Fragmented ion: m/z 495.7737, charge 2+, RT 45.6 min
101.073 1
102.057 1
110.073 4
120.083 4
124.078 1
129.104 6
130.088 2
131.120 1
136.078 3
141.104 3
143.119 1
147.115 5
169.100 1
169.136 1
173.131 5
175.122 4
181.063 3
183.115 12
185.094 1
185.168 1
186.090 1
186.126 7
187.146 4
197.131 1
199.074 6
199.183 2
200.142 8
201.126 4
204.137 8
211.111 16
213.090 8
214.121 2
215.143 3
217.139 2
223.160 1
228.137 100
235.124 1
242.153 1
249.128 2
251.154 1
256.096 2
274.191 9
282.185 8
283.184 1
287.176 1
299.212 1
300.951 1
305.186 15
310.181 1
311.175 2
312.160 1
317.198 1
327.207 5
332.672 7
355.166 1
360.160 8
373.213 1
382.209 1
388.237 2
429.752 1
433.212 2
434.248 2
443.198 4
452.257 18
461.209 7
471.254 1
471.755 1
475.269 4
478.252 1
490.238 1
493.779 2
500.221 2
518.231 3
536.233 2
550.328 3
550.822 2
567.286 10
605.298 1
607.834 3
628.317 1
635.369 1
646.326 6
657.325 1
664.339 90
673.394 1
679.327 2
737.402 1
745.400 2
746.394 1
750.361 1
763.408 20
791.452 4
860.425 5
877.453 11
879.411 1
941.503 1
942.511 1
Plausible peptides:
1. INVPDFTGK (99%)
PTMs: none
Elemental formula: C45H71N11O14
Error: +14.8 ppm
Order taken from the database: none
Peak annotations:
228.137 b2
664.339 y6
763.408 y7
452.257 y4
211.111 b2-NH3
305.186 y3
877.453 y8
567.286 y5
200.142 a2
360.160 int(PDF)
204.137 y2
213.090 int(PD)
186.126 y2-H2O
461.209 int(PDFT)
332.672 y6++
129.104 y1-H2O
646.326 y6-H2O
327.207 b3
147.115 y1
860.425 y8-NH3
120.083 imm F
518.231 int(PDFTG)
214.121 int(NV)
130.088 y1-NH3
745.400 y7-H2O
434.248 y4-H2O
311.175 int(NVP)
249.128 int(FT)
197.131 int(VP)
287.176 y3-H2O
185.094 int(PD-CO)
169.136 int(VP-CO)
310.181 b3-NH3
312.160 int(VPD)
299.212 a3
382.209 y7++

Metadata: Sample details: material: bacterial cells; medium: meat simulation medium; time: exponential growth phase. The peptides come from proteins digested with trypsin. Acquired on Q Exactive HF-X with HCD.